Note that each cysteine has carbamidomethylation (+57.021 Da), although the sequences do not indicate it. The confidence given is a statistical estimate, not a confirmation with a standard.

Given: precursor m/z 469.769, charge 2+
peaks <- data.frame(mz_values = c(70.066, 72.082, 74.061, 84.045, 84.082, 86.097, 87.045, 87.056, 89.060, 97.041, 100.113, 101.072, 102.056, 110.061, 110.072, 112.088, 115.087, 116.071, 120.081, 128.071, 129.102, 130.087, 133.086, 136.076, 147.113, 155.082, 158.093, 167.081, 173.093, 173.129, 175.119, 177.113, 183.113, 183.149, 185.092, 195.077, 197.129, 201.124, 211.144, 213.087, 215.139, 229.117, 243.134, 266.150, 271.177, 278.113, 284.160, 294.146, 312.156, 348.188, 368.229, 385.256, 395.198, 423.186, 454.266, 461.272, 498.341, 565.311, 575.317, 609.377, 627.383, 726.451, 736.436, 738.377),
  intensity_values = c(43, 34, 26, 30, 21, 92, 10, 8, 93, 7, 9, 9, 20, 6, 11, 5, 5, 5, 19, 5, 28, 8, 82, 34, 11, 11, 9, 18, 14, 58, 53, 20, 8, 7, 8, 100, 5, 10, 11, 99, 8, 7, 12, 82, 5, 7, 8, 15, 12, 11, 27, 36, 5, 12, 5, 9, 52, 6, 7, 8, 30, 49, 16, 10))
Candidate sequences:
1. DPLDLPLR: 0.95
Share of listed intensity explained: 40%
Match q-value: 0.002
Protein: Superkiller complex protein 2 (SKIC2, Q15477)
Protein positions: 13-20
Organism: Homo sapiens
Measured neutral mass: 937.523 Da
Fragment assignments: 70.066 [imm P] | 86.097 [imm L/I] | 112.088 [imm R-NH3] | 158.093 [y1-NH3] | 175.119 [y1] | 185.092 [a2] | 195.077 [b2-H2O] | 213.087 [b2] | 271.177 [y2-NH3] | 368.229 [y3-NH3] | 385.256 [y3] | 423.186 [b4-H2O] | 498.341 [y4] | 726.451 [y6]

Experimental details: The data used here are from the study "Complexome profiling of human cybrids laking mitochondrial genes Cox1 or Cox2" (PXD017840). The biological source of the sample is Homo sapiens. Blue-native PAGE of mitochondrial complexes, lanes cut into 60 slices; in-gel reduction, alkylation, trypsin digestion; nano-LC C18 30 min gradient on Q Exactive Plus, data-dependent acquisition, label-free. Sample details: run type: fraction series; strain: 143B osteosarcoma-derived cybrid; genotype: lacking mitochondrial MT-CO1 (Cox1); extract: blue-native gel slice, in-gel tryptic digest; fraction: 32. enzyme=trypsin. The fragmentation method was HCD.